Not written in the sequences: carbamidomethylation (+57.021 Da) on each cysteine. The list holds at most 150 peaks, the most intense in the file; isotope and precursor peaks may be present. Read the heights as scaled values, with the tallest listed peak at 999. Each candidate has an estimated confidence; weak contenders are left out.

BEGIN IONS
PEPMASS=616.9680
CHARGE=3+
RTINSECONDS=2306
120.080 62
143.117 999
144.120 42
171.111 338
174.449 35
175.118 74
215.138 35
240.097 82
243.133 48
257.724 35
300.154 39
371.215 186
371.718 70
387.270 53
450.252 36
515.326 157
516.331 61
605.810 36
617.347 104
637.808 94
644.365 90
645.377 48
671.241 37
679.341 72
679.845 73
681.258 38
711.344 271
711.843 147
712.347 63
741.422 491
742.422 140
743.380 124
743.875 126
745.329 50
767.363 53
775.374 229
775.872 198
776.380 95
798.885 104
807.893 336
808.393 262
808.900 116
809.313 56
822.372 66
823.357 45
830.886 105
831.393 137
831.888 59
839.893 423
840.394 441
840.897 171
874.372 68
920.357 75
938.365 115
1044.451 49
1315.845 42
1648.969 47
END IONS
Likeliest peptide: GLEQFRDM(ox)DPEQVLR - 99%
Elemental formula: C78H125N23O27S
Precursor mass error: -0.8 ppm
Share of listed intensity explained: 81%
Cleavages seen: 9 of 14
Protein: Eukaryotic translation initiation factor 3 subunit A (egl-45, P34339)
Protein positions: 668-682
Neutral mass: 1847.882 Da
Order not fixed by the main ion series: G1-L2, R6-D9, V13-L14
Assigned peaks: 120.080 -> immonium F, 143.117 -> a(2), 144.120 -> a(2) isotope, 171.111 -> b(2), 175.118 -> y(1), 215.138 -> int. LE-CO, 243.133 -> int. LE, 300.154 -> b(3), 371.215 -> y(6)++, 371.718 -> y(6)++ isotope, 387.270 -> y(3), 515.326 -> y(4), 516.331 -> y(4) isotope, 605.810 -> y(10)-CH4SO++, 637.808 -> y(10)++, 644.365 -> y(5), 679.341 -> y(11)-CH4SO++, 679.845 -> y(11)-CH4SO++ isotope, 711.344 -> y(11)++, 711.843 -> y(11)++ isotope, 712.347 -> y(11)++ 2nd isotope, 741.422 -> y(6), 742.422 -> y(6) isotope, 775.374 -> y(12)++, 775.872 -> y(12)++ isotope, 776.380 -> y(12)++ 2nd isotope, 807.893 -> y(13)-CH4SO++, 808.393 -> y(13)-CH4SO++ isotope, 808.900 -> y(13)-CH4SO++ 2nd isotope, 830.886 -> y(13)-H2O++, 831.393 -> y(13)-H2O++ isotope, 831.888 -> y(13)-H2O++ 2nd isotope, 839.893 -> y(13)++, 840.394 -> y(13)++ isotope, 840.897 -> y(13)++ 2nd isotope

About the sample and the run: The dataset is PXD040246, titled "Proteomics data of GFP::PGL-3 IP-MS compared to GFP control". Sample organism: Caenorhabditis elegans. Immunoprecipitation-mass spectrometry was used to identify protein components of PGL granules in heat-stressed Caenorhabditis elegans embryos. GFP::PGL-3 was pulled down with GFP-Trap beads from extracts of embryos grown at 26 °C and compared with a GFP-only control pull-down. Sample details: material: embryos; treatment: heat stress (26 °C); extract: GFP-Trap immunoprecipitation. The peptides result from digestion with trypsin. Instrument used: Orbitrap Exploris 480. Fragmentation used: HCD.